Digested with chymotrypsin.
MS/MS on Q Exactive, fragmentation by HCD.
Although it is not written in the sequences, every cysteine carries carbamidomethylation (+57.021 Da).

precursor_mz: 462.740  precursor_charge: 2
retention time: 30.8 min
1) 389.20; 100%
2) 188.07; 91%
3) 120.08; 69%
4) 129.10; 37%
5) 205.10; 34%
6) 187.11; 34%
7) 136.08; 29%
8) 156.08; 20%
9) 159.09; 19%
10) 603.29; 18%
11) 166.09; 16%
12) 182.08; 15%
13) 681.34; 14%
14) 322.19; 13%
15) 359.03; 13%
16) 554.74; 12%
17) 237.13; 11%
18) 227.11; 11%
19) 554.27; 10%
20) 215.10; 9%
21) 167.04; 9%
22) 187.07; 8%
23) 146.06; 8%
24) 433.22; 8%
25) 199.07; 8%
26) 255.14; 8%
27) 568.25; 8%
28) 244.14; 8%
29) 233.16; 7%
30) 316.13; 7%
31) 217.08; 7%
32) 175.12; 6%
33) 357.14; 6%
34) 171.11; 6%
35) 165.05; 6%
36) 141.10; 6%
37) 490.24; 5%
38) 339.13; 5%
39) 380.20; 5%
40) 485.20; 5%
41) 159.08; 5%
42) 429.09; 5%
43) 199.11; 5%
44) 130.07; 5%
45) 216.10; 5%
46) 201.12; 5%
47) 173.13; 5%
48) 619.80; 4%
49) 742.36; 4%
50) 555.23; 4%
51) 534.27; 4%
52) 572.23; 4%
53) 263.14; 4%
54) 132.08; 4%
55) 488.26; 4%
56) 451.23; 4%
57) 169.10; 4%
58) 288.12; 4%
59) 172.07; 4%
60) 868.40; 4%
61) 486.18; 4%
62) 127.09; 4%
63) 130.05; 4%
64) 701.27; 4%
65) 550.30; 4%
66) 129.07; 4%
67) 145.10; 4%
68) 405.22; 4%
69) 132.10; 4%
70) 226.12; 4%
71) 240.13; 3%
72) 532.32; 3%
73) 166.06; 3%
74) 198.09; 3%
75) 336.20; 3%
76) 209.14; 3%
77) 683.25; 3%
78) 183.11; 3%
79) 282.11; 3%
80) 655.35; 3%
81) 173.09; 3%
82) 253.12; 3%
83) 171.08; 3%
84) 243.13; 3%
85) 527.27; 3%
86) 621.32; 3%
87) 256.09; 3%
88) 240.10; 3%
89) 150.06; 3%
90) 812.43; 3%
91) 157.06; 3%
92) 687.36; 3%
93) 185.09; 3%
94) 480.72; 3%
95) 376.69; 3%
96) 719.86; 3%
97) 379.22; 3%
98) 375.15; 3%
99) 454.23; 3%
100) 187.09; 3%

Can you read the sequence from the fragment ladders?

Precursor neutral mass is 923.465 Da (m/z 462.740, charge state 2+).

Reading the y ions from the C-terminus, with water plus a proton (19.018) as the start:
y1 166.09: +147.07 = F
y2 322.19: +156.10 = R
y4 568.25: +246.06 = a gap, perhaps D + M
y5 681.34: +113.09 = L/I
Step from the last y ion to MH+: 243.13 = a gap, perhaps D + K, or R + S

Stepping through the b ions from the N-terminus, beginning from a proton (1.007):
b2 244.14: +243.13 = a gap, perhaps D + K, or R + S
b4 488.26: +244.12 = a gap, perhaps F + P, or L/I + M
b5 603.29: +115.03 = D
Subtract the last b ion from the whole peptide (MH+, less water): 303.17 = a gap, perhaps F + R

Across the two ladders, b 488.26 to the complement of y 568.25: 131.03 = M

What the steps support is {243.13}LMDRF; they leave the rest open. L stands for leucine or isoleucine, which have the same mass.

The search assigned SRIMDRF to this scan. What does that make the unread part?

The gap of 243.13 is SR, calculated 243.133.
Total: 923.465 Da calculated, 923.465 Da from the precursor.

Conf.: 0.98
What each peak is:
- 120.08: immonium F
- 166.09: y1
- 227.11: b2-NH3
- 244.14: b2
- 322.19: y2
- 380.20: b6^2
- 454.23: p-NH3^2
- 488.26: b4
- 568.25: y4
- 603.29: b5
- 681.34: y5
- 742.36: b6-NH3